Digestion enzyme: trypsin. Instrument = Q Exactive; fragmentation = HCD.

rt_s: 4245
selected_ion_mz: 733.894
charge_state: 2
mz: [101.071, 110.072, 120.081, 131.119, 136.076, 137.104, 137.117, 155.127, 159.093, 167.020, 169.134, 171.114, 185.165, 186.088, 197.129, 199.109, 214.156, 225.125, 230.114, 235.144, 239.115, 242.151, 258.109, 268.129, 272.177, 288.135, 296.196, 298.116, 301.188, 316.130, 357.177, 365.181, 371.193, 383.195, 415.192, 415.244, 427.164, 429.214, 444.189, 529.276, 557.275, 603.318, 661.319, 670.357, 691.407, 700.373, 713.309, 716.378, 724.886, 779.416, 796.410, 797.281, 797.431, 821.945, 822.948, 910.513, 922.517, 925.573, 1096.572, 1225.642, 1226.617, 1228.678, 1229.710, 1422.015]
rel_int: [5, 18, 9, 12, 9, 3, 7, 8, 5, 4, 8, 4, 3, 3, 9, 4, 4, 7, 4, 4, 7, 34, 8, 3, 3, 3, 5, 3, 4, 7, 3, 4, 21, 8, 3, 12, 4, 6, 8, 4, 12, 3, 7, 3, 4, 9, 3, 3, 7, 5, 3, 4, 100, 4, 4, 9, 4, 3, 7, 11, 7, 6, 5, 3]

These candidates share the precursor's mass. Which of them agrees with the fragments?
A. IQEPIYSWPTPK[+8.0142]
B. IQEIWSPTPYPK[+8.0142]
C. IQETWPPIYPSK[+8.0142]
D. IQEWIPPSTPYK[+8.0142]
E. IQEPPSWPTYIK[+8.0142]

Answer: D

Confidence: very high, 99%
Annotated peaks: 155.13 y1 | 415.24 y3 | 603.32 y5 | 700.37 y6 | 797.43 y7 | 910.51 y8 | 1225.64 y10 | 242.15 b2 | 371.19 b3 | 557.28 b4 | 670.36 b5 | 137.12 y1-H2O | 779.42 y7-H2O | 225.13 b2-NH3 | 214.16 a2 | 529.28 a4 | 724.89 p-H2O++ | 171.11 internal TP-CO | 199.11 internal TP | 230.11 internal QE-CO | 258.11 internal QE | 288.14 internal EW-CO | 316.13 internal EW | 383.20 internal PPST | 429.21 internal EWI | 444.19 internal QEW | 101.07 immonium Q | 136.08 immonium Y | 159.09 immonium W